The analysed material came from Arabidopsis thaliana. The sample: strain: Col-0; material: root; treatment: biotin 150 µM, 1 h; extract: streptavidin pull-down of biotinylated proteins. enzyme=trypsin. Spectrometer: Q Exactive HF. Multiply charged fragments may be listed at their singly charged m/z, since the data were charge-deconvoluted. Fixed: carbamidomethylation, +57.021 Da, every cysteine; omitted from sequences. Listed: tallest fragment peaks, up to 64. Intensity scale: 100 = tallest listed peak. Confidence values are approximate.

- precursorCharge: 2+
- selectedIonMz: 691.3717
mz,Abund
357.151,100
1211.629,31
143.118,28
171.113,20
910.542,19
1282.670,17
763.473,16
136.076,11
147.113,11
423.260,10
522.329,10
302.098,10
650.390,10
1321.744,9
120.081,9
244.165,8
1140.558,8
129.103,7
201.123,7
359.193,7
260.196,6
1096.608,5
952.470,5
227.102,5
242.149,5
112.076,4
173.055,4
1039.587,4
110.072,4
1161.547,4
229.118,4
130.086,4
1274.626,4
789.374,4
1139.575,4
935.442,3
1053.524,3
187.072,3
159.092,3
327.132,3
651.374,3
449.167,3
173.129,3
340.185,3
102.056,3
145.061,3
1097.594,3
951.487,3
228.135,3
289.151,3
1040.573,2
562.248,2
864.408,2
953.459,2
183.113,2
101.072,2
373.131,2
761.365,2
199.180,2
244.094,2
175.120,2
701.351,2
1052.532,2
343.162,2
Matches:
1. VAN(deam)GEFLQVYLK, confident
PTMs: deamidation on N3; Elemental formula: C65H100N14O19; Mass error: -0.1 ppm; Bonds covered: 11 of 11; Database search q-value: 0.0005; Stretches of unproven order: none
Marked peaks:
101.072,imm. Q
102.056,imm. E
120.081,imm. F
129.103,y1-H2O
130.086,y1-NH3
136.076,imm. Y
143.118,a2
145.061,int. N(deam)G-CO
147.113,y1
171.113,b2
173.055,int. N(deam)G
187.072,int. AN(deam)
228.135,int. QV
242.149,int. LQ
244.094,int. AN(deam)G
260.196,y2
302.098,int. N(deam)GE
343.162,b4
423.260,y3
449.167,int. N(deam)GEF
522.329,y4
650.390,y5
763.473,y6
910.542,y7
1039.587,y8
1096.608,y9
1211.629,y10
1282.670,y11